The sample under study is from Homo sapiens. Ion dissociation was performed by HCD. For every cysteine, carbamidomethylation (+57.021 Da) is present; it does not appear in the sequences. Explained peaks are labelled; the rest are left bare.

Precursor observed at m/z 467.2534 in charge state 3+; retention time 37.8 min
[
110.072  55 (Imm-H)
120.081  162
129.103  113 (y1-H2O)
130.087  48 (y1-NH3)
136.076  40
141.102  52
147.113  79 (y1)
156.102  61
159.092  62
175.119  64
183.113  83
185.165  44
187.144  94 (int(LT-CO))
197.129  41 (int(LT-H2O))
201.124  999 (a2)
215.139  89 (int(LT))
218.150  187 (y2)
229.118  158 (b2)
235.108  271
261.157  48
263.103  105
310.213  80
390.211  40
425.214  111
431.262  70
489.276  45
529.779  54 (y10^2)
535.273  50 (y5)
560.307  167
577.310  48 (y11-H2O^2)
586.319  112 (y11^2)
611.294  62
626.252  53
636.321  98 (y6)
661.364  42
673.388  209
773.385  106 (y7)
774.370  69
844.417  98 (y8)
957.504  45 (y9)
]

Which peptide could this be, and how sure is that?
* DILTLAHTSTEAK | secure

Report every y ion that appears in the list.
y1, y2, y5, y6, y7, y8, y9, y10 and y11.

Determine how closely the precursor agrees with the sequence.
Theoretical m/z = 467.2524, thus error = +2.1 ppm.

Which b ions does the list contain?
b2.